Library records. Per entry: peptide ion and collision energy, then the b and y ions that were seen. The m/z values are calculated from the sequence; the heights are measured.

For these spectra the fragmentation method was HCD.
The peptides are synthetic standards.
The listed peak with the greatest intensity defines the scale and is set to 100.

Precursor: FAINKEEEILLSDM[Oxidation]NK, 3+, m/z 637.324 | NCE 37
-----
peak 147.113 61 "y1"
peak 219.113 48 "b2"
peak 261.156 46 "y2"
peak 408.191 31 "y3"
peak 446.240 12 "b4"
peak 523.218 30 "y4"
peak 610.250 100 "y5"
peak 703.377 13 "b6"
peak 723.334 65 "y6"
peak 832.420 9 "b7"
peak 836.418 33 "y7"
peak 949.502 15 "y8"
peak 961.463 63 "b8"
peak 1074.547 40 "b9"
-----

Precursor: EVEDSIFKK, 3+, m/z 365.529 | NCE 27
-----
peak 147.113 31 "y1"
peak 211.642 4 "y3^2+"
peak 229.118 8 "b2"
peak 268.184 7 "y4^2+"
peak 275.208 27 "y2"
peak 311.700 34 "y5^2+"
peak 369.213 47 "y6^2+"
peak 422.276 100 "y3"
peak 433.735 48 "y7^2+"
peak 473.188 1 "b4"
peak 483.269 7 "y8^2+"
peak 535.360 24 "y4"
peak 560.220 1 "b5"
peak 622.392 34 "y5"
peak 737.419 18 "y6"
peak 866.462 5 "y7"
-----

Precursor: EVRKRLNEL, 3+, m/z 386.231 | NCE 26
-----
peak 132.102 19 "y1"
peak 229.118 1 "b2"
peak 261.145 1 "y2"
peak 335.211 2 "b5^2+"
peak 385.219 1 "b3"
peak 391.753 2 "b6^2+"
peak 448.775 31 "b7^2+"
peak 464.788 2 "y7^2+"
peak 513.296 100 "b8^2+"
-----

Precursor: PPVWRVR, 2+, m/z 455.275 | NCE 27
-----
peak 175.119 15 "y1"
peak 195.113 3 "b2"
peak 274.187 2 "y2"
peak 294.181 3 "b3"
peak 358.222 4 "y5^2+"
peak 406.748 100 "y6^2+"
peak 616.368 5 "y4"
peak 636.362 4 "b5"
peak 715.436 6 "y5"
peak 735.430 6 "b6"
peak 812.489 19 "y6"
-----